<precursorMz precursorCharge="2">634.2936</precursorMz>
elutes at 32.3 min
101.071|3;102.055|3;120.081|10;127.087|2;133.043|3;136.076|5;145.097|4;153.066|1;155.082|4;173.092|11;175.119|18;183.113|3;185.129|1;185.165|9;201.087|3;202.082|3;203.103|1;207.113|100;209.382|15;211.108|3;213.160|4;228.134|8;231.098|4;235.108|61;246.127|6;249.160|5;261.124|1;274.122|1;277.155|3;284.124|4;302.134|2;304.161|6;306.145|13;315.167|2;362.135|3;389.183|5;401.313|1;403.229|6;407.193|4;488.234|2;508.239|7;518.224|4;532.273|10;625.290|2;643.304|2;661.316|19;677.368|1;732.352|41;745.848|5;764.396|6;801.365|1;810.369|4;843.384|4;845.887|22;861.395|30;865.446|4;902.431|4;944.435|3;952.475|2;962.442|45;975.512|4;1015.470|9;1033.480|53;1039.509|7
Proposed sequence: SFATEAEEVER
Match probability: 99%
Mods: none
Elemental formula: C53H82N14O22
Error: -0.1 ppm
Share of listed intensity explained: 77%
From protein: ABC transporter (slr2019, P73239)
Protein's organism: Synechocystis sp.
Order not fixed by the main ion series: S1-F2
Fragment ions: a2 207.11, b2 235.11, y9 1033.48, y8 962.44, y6 732.35, y7 861.40, y5 661.32, y1 175.12, b3 306.15, AT internal 173.09, y4 532.27, imm(F) 120.08, y9-H2O 1015.47, y9-H2O++ 508.24, y2 304.16, y3 403.23, b4-H2O 389.18, AT-CO internal 145.10, AT-H2O internal 155.08, TE internal 231.10, ATE-H2O internal 284.12, b4 407.19, y7-H2O 843.38, b5-H2O 518.22, EA internal 201.09, y8-H2O 944.44, imm(E) 102.06, precursor-H2O++ 625.29, ATE internal 302.13, y5-H2O 643.30, TE-CO internal 203.10

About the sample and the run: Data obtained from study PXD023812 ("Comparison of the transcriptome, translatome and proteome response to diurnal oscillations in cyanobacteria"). Sampled organism(s): Synechocystis sp. PCC 6803 substr. GT-I. Sample conditions: strain: PCC 6803 substrain GT-I; material: cells; medium: BG-11; setting: turbidostat photobioreactor, artificial day-night light regime, 7% CO2. The protein sample was treated with trypsin for digestion. The measurements used Q Exactive HF as the mass spectrometer and HCD for fragmentation.